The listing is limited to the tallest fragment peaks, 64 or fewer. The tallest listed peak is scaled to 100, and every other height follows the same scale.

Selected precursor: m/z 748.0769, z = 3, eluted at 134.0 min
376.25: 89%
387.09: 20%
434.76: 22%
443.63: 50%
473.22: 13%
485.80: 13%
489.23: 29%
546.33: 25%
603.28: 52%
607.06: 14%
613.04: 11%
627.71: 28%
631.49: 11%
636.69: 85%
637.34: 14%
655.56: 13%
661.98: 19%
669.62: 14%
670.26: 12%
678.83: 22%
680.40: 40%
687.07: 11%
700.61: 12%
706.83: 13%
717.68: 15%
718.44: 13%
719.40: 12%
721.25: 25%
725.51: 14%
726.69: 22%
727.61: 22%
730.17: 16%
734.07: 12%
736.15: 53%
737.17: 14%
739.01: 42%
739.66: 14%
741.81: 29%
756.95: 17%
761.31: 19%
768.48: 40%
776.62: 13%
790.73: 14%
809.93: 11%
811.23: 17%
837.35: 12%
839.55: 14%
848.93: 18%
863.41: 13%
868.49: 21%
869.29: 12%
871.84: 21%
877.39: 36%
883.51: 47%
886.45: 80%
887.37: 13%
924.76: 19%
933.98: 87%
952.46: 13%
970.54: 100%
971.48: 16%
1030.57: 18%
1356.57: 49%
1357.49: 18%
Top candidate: [TMT6plex]-ALQLLDSPC[Carbamidomethyl]EPADGGLK[TMT6plex]
Est. probability: 99%
Mods: a TMT 6/10/11-plex tag on the N-terminus, carbamidomethylation on C9 and a TMT 6/10/11-plex tag on K17; Elemental formula: C92[13C]8H166N22[15N]2O31S; Precursor error: +0.4 ppm; Intensity explained: 55%; Bond coverage: 9 of 16; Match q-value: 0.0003; Protein match: SH2 domain-containing adapter protein E (SHE, Q5VZ18); Location: 253-269; Protein's organism: Homo sapiens; Observed mass: 2241.209 Da; Residues whose order the peaks leave open: A1-L5, P8-E10, A12-D13
Annotation:
* 376.25 = y1
* 443.63 = y7^2
* 489.23 = y2
* 546.33 = y3
* 603.28 = y4
* 636.69 = y10^2
* 678.83 = b10^2
* 680.40 = y11^2
* 727.61 = b11^2
* 768.48 = b5
* 848.93 = b14^2
* 868.49 = y7-H2O or b15-H2O^2
* 877.39 = b15^2
* 883.51 = b6
* 886.45 = y7
* 887.37 = y7 M+1
* 933.98 = b16^2
* 970.54 = b7
* 1356.57 = b10
* 1357.49 = b10 M+1

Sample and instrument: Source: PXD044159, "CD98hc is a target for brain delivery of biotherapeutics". Derived from Homo sapiens. Cleavage enzyme: trypsin. How were the spectra acquired? On Orbitrap Fusion, using CID. Low-resolution MS/MS; allow 0.5 m/z on fragment masses.